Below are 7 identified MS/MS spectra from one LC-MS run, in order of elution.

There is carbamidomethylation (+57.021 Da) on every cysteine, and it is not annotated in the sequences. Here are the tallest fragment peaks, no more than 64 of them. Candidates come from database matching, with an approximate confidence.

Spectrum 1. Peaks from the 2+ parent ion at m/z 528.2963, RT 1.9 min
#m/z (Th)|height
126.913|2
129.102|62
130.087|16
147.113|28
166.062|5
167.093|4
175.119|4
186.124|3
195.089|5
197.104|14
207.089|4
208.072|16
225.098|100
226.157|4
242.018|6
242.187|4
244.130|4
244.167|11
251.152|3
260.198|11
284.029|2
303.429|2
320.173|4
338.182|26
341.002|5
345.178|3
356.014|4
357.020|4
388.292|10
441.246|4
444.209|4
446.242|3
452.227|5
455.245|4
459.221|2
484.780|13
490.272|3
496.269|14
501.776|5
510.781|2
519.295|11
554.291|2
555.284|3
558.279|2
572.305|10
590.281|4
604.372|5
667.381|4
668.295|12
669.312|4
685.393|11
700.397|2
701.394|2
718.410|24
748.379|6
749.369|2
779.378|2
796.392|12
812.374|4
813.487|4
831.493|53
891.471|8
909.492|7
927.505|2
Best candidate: SHLNTDKIK - 99%
Precursor mass error: +0.9 ppm; Matched intensity: 73%; Bonds covered: 7 of 8; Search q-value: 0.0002; Neutral mass: 1054.578 Da
Annotated peaks:
- 225.098: b2
- 129.102: y1-H2O
- 831.493: y7
- 147.113: y1
- 338.182: b3
- 718.410: y6
- 130.087: y1-NH3
- 197.104: a2
- 484.780: y8^2
- 668.295: b6
- 796.392: b7
- 519.295: prec-H2O^2
- 260.198: y2
- 388.292: y3
- 891.471: b8-H2O
- 604.372: y5
- 452.227: b4
- 455.245: b8^2
- 320.173: b3-H2O
- 244.130: internal-DK
- 207.089: b2-H2O
- 813.487: y7-H2O
- 444.209: internal-LNTD
- 242.187: y2-H2O
- 251.152: internal-HL
- 446.242: b8-H2O^2
- 345.178: internal-TDK
- 779.378: b7-NH3
- 700.397: y6-H2O
- 459.221: internal-NTDK

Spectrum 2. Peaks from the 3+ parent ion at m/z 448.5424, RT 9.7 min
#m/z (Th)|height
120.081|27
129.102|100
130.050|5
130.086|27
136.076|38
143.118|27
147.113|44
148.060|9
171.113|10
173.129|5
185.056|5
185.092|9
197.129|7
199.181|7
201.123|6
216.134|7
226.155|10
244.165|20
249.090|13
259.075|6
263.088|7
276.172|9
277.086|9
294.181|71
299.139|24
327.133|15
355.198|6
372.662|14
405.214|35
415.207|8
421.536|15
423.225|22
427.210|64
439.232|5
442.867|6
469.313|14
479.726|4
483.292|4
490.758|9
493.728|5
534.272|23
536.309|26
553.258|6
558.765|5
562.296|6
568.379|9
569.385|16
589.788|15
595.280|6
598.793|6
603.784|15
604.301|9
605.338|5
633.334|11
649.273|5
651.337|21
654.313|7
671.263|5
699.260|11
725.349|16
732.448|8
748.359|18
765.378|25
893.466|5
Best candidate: M[+15.9949]ESSKNDLEFK - 99%
Precursor mass error: -1.6 ppm; Matched intensity: 58%; Bonds covered: 10 of 10; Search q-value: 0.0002; Neutral mass: 1342.605 Da
Annotated peaks:
- 129.102: y1-H2O
- 294.181: y2
- 427.210: prec-CH4SO^3
- 147.113: y1
- 405.214: y3-H2O
- 120.081: F immonium
- 130.086: y1-NH3
- 536.309: y4
- 765.378: y6
- 534.272: y9^2
- 423.225: y3
- 651.337: y5
- 748.359: y6-NH3
- 589.788: y10-H2O^2
- 249.090: a2
- 277.086: b2
- 490.758: y8^2
- 276.172: y2-H2O
- 216.134: internal-SK
- 259.075: b2-H2O
- 442.867: prec-NH3^3
- 598.793: y10^2
- 893.466: y7

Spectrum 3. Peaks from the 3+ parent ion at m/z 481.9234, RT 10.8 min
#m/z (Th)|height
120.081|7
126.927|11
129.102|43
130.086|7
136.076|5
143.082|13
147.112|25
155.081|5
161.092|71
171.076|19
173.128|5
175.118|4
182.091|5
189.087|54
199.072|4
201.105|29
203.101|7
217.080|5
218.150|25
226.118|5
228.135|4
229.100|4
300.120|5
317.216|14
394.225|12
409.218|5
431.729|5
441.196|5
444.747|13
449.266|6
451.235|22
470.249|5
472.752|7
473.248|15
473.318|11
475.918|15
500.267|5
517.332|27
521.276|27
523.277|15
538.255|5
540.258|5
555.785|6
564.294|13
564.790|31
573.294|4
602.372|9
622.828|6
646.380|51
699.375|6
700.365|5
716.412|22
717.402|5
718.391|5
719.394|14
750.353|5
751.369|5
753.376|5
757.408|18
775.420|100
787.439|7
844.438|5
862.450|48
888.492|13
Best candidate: QAVQETANELRGK - 99%
Precursor mass error: +0.4 ppm; Matched intensity: 27%; Bonds covered: 8 of 12; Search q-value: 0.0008; Neutral mass: 1442.748 Da
Annotated peaks:
- 129.102: y1-H2O
- 564.790: y10-NH3^2
- 147.112: y1
- 716.412: y6
- 475.918: prec-H2O^3
- 888.492: y8
- 444.747: y8^2
- 564.294: y10-H2O^2
- 394.225: y7^2
- 473.318: y4
- 602.372: y5
- 787.439: y7
- 130.086: y1-NH3
- 622.828: y11^2
- 699.375: y6-NH3
- 538.255: b5-H2O
- 500.267: y9-H2O^2
- 182.091: b2-H2O
- 409.218: b4-H2O
- 573.294: y10^2

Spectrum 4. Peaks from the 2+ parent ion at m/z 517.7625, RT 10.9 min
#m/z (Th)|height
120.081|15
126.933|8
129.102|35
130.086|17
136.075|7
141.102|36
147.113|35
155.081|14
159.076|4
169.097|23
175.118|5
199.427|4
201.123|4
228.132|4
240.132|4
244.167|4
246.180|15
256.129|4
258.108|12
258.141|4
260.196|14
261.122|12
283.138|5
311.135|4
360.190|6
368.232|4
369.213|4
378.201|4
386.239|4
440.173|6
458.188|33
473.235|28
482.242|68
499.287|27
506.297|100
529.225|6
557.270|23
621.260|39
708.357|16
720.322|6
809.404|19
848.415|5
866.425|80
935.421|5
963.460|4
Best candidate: APGTSDPYVK - 99%
Precursor mass error: +2.3 ppm; Matched intensity: 73%; Bonds covered: 7 of 9; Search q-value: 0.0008; Neutral mass: 1033.510 Da
Annotated peaks:
- 506.297: y4
- 866.425: y8
- 482.242: y9^2
- 141.102: a2
- 147.113: y1
- 129.102: y1-H2O
- 458.188: internal-PGTSD
- 473.235: y9-H2O^2
- 169.097: b2
- 809.404: y7
- 130.086: y1-NH3
- 708.357: y6
- 246.180: y2
- 155.081: internal-PG
- 261.122: internal-PY
- 136.075: Y immonium
- 360.190: internal-PYV
- 529.225: b6
- 848.415: y8-H2O
- 256.129: internal-PGT
- 159.076: internal-GT

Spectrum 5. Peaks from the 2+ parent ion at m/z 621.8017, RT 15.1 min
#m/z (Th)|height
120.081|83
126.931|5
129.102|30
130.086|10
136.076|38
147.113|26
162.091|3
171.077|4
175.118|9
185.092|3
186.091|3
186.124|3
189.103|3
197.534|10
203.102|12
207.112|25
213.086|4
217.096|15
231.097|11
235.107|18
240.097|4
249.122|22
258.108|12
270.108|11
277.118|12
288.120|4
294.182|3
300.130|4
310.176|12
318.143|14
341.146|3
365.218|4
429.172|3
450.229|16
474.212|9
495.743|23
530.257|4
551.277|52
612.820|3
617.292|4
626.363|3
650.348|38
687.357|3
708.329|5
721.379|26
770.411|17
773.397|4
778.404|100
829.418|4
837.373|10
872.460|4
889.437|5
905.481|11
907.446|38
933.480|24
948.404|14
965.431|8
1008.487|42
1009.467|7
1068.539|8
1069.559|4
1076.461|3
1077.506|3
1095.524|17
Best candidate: FSTEGAVTSSTR - 99%
Precursor mass error: +0.0 ppm; Matched intensity: 62%; Bonds covered: 9 of 11; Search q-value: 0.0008; Neutral mass: 1241.589 Da
Annotated peaks:
- 778.404: y8
- 120.081: F immonium
- 551.277: y5
- 1008.487: y10
- 650.348: y6
- 907.446: y9
- 721.379: y7
- 207.112: a2
- 495.743: y10-H2O^2
- 235.107: b2
- 1095.524: y11
- 450.229: y4
- 217.096: b2-H2O
- 318.143: b3-H2O
- 258.108: internal-EGA
- 203.102: internal-TE-CO
- 231.097: internal-TE
- 270.108: internal-TEG-H2O
- 175.118: y1
- 889.437: y9-H2O
- 213.086: internal-TE-H2O
- 288.120: internal-TEG
- 240.097: internal-EGA-H2O
- 1077.506: y11-H2O
Probable second peptide in the scan: FEQENNDAFK (2+, m/z 621.27): y1 147.113, b2 277.118, y2 294.182, y3 365.218, y6 708.329, y7 837.373, y8 965.431

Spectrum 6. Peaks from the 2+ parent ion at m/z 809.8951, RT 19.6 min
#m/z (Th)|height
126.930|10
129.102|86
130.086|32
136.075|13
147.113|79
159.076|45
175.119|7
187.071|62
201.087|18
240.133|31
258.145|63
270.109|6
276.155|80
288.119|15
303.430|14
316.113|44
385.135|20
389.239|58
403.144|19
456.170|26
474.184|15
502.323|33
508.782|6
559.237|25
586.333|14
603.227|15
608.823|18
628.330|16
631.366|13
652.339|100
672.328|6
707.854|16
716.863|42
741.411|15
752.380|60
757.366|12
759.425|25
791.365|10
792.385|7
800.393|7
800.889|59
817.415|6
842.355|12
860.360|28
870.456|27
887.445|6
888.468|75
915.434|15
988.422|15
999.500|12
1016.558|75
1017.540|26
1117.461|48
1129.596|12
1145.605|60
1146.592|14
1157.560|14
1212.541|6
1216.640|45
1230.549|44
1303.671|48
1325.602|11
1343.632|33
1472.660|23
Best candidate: DAESAEKEQELLEK - 99%
Precursor mass error: +1.4 ppm; Matched intensity: 86%; Bonds covered: 13 of 13; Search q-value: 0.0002; Neutral mass: 1617.776 Da
Annotated peaks:
- 652.339: y11^2
- 129.102: y1-H2O
- 276.155: y2
- 147.113: y1
- 1016.558: y8
- 888.468: y7
- 258.145: y2-H2O
- 187.071: b2
- 752.380: y13^2
- 1145.605: y9
- 800.889: prec-H2O^2
- 389.239: y3
- 1117.461: b10
- 1303.671: y11
- 1216.640: y10
- 159.076: a2
- 316.113: b3
- 1230.549: b11
- 716.863: y12^2
- 1343.632: b12
- 502.323: y4
- 130.086: y1-NH3
- 860.360: b8
- 870.456: y7-H2O
- 456.170: b5-H2O
- 559.237: b10^2
- 759.425: y6
- 1472.660: b13
- 385.135: b4-H2O
- 403.144: b4
- 608.823: y10^2
- 201.087: internal-AE
- 707.854: y12-H2O^2
- 603.227: b6
- 288.119: a3
- 988.422: b9
- 741.411: y6-H2O
- 474.184: b5
- 631.366: y5
- 842.355: b8-H2O
- 508.782: y8^2
- 1212.541: b11-H2O

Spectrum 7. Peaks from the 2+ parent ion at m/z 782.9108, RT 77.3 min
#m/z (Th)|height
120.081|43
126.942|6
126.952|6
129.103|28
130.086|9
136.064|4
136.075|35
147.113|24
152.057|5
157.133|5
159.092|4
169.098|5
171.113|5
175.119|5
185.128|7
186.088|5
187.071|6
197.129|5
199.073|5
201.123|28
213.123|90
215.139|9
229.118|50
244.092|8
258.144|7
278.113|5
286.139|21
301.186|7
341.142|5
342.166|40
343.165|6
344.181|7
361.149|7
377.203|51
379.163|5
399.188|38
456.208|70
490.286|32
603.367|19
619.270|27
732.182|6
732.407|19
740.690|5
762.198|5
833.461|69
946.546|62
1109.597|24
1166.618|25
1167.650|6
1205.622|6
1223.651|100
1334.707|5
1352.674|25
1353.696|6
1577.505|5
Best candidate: [+42.0106]-AVEGGYLTELLTEK - 99%
Precursor mass error: +2.5 ppm; Matched intensity: 84%; Bonds covered: 11 of 13; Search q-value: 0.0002; Neutral mass: 1563.807 Da
Annotated peaks:
- 1223.651: y11
- 213.123: b2
- 456.208: b5
- 833.461: y7
- 946.546: y8
- 377.203: y3
- 229.118: internal-VE
- 342.166: b3
- 399.188: b4
- 136.075: Y immonium
- 490.286: y4
- 129.103: y1-H2O
- 201.123: internal-VE-CO
- 619.270: b6
- 1166.618: y10
- 1352.674: y12
- 1109.597: y9
- 147.113: y1
- 286.139: internal-VEG
- 603.367: y5
- 732.407: y6
- 130.086: y1-NH3
- 215.139: internal-LT
- 244.092: internal-EGG
- 344.181: internal-LTE
- 185.128: a2
- 258.144: y2-H2O
- 187.071: internal-EG
- 197.129: internal-LT-H2O
- 278.113: internal-GGY

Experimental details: Sampled organism(s): Stylophora pistillata. The peptides result from digestion with trypsin. How were the ions fragmented? By HCD.